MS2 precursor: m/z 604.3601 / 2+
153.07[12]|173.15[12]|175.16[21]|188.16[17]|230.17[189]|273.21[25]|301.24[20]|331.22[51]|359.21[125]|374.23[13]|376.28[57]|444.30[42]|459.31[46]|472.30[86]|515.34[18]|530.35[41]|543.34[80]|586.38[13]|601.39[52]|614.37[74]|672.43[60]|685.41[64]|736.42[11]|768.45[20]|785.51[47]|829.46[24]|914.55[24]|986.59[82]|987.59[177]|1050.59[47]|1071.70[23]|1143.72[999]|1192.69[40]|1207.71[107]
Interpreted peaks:
y(1) +K[TMT6plex] 376.28
y(5) 736.42
b(1) +[TMT6plex]-E 359.21
b(2) +L 472.30
b(3) +A 543.34
b(4) +A 614.37
b(5) +A 685.41
y(2)-CH4SO 459.31
y(3)-CH4SO 530.35
y(4)-CH4SO 601.39
y(5)-CH4SO 672.43
y(6)-CH4SO 785.51
b(6)-CH4SO 768.45
a(1) 331.22
a(2) 444.30
a(3) 515.34
a(4) 586.38
precursor 1207.71
tag ion 230.17
Rank 1: [TMT6plex]-ELAAAM[Oxidation]K[TMT6plex] (very strong, 99%)
Mods: a TMT 6/10/11-plex tag on the N-terminus, oxidation on M6 and a TMT 6/10/11-plex tag on K7; Molecular formula: C47[13C]8H96N10[15N]2O15S; Precursor error: +0.7 ppm; Intensity explained: 43%; Backbone bonds with an ion: 6 of 6; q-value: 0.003; Precursor neutral mass: 1206.706 Da; Specificity: one end was not made by the enzyme; Residues whose order the peaks leave open: none

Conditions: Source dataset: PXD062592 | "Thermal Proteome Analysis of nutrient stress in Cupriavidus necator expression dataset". This one is from Cupriavidus necator H16. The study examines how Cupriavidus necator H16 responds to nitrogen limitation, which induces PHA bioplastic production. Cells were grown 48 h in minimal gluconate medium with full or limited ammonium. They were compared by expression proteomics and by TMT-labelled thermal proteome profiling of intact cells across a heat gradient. Sample details: strain: H16; material: cells. The digesting enzyme was trypsin. Acquisition instrument: Q Exactive. Charge deconvolution was applied to those fragments whose charge was readable.